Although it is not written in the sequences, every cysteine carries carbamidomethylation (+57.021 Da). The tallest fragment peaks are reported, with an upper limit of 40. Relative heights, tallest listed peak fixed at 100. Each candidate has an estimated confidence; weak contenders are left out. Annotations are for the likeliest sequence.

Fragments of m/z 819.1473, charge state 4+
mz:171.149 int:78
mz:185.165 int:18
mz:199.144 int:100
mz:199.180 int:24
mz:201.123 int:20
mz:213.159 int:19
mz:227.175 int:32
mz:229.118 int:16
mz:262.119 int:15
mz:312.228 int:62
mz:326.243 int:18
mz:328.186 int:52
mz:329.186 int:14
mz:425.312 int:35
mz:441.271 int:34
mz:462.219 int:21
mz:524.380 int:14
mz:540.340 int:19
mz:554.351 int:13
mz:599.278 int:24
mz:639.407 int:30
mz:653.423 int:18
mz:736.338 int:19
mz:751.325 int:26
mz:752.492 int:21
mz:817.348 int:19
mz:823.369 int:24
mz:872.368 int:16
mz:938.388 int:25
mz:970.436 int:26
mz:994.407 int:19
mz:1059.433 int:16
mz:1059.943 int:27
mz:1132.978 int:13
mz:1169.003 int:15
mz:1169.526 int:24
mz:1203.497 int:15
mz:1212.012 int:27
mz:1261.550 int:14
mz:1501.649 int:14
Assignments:
462.219	y4
599.278	y5
736.338	y6
823.369	y7
970.436	y8
1169.526	y10
1501.649	y13
751.325	y13^2+
938.388	y16^2+
1059.433	y18^2+
1132.978	y19^2+
1212.012	y21^2+
1261.550	y22^2+
199.144	b2
312.228	b3
425.312	b4
524.380	b5
639.407	b6
752.492	b7
201.123	y2-NH3
329.186	y3-H2O
872.368	y15-NH3^2+
1203.497	y21-NH3^2+
171.149	a2
185.165	int VI-CO
199.180	int IL-CO
213.159	int VI
227.175	int IL
229.118	int DI
262.119	int FN
326.243	int VIL
328.186	int LVD
441.271	int ILVD
1059.943	y18^2+ isotope
Proposed sequence: VVILVDIVSAFNQDQMGQM(ox)AQFSHHDEAK - almost certain, 98%
PTMs: oxidation on M19; Matched intensity: 90%; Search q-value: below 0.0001; Protein: Purine-binding chemotaxis protein CheW (cheW, Q6MHR9); Position in protein: 135-163; Taxon: Bdellovibrio bacteriovorus; Measured neutral mass: 3272.560 Da

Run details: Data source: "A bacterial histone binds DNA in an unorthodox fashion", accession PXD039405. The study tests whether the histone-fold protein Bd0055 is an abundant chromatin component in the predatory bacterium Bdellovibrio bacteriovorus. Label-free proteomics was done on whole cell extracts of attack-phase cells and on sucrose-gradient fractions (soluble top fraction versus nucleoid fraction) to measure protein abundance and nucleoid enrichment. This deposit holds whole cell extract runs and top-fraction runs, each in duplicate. Experimental condition: organism: Bdellovibrio bacteriovorus; material: cells; extract: whole cell extract; method: Q Exactive, HCD, 120 min gradient. Digested with trypsin. Fragmented using HCD.